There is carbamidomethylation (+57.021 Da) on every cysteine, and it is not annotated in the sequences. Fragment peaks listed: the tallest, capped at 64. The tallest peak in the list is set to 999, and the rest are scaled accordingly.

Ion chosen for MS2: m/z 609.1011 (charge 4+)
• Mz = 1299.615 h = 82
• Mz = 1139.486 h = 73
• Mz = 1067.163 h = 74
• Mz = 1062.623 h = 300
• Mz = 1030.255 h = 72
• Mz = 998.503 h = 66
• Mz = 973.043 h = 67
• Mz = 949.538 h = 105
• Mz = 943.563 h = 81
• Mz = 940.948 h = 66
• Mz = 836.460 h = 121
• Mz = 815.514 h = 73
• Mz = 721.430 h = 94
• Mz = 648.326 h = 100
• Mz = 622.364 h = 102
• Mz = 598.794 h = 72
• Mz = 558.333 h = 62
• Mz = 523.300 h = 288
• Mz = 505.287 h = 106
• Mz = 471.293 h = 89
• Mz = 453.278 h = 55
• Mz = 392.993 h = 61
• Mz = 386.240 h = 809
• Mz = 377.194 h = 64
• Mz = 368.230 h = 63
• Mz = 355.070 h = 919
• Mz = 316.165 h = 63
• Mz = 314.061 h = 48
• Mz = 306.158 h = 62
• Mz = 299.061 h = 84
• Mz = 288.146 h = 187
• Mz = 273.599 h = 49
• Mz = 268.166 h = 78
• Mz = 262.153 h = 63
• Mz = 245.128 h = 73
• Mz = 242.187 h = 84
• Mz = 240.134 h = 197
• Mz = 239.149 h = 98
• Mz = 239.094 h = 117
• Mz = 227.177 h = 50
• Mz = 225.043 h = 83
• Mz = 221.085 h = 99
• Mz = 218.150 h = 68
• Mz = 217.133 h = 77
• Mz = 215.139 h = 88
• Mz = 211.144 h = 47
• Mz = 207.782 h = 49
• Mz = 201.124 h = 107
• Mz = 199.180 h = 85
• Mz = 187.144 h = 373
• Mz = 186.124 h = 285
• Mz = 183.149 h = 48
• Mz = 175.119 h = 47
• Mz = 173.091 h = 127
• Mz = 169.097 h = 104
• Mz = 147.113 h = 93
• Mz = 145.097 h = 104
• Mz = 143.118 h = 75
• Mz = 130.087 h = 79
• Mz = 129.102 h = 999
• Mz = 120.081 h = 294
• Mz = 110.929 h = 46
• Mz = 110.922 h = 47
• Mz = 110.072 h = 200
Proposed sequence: GKATISNDGATILKLLDVVHPAAK selected as M+1
Chance of being right: 90%
Modified residues: none
Formula: C108H186N30O33
Calculated mass: 2431.3799 Da
Intensity explained: 65%
Bond coverage: 13 of 23
Organism: Homo sapiens
Precursor neutral mass: 2432.375 Da (M+1 peak)
What each peak is: {"147.11": "y1+", "218.15": "y2+", "145.10": "y3++", "386.24": "y4+", "523.30": "y5+", "262.15": "y5++", "622.36": "y6+", "721.43": "y7+", "836.46": "y8+", "949.54": "y9+", "1062.62": "y10+", "186.12": "b2+", "471.29": "b5+", "558.33": "b6+", "129.10": "y1-H2O+", "130.09": "y1-NH3+", "201.12": "y2-NH3+", "368.23": "y4-H2O+", "973.04": "y19-NH3++", "169.10": "b2-NH3+", "239.15": "b3-H2O+", "240.13": "b3-NH3+", "120.08": "b3-H2O++", "453.28": "b5-H2O+", "998.50": "b11-H2O+", "173.09": "internal AT", "187.14": "internal TI-CO", "199.18": "internal IL-CO", "215.14": "internal TI", "227.18": "internal IL", "242.19": "internal LK", "306.16": "internal HPA", "377.19": "internal HPAA", "110.07": "immonium H"}

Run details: The material is from Homo sapiens. The proteins had been digested by trypsin. Fragmentation | HCD.